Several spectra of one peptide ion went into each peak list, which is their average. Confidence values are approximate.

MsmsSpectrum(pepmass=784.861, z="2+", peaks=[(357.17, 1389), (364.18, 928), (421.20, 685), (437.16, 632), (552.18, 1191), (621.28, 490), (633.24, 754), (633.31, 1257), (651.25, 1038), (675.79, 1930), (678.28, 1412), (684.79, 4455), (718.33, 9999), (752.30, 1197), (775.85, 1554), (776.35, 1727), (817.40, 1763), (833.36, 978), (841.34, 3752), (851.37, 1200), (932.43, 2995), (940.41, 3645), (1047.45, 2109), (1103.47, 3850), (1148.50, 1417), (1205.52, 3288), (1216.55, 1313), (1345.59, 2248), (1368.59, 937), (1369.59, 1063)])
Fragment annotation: 621.28: y5, 718.33: y6 +P, 817.40: y7 +V, 932.43: y8 +D, 1047.45: y9 +D, 1148.50: y10 +T, 1205.52: y11 +G, 1368.59: y12 +Y, 684.79: y12^2, 364.18: b3 +SLY, 421.20: b4 +G, 752.30: b7 +TDD, 851.37: b8 +V, 675.79: y12-H2O^2, 833.36: b8-H2O, 775.85: parent-H2O^2, 437.16: internal YGTD, 776.35: parent-H2O^2 M+1, 1369.59: y12 M+1
Peptide: SLYGTDDVPEDMVK - 99%
PTMs: none
Monoisotopic mass: 1567.7076 Da
Intensity explained: 64%
Bonds covered: 8 of 13
Residues whose order the peaks leave open: S1-L2, E10-K14

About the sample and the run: Species of origin: Zea mays. How were the ions fragmented? By CID.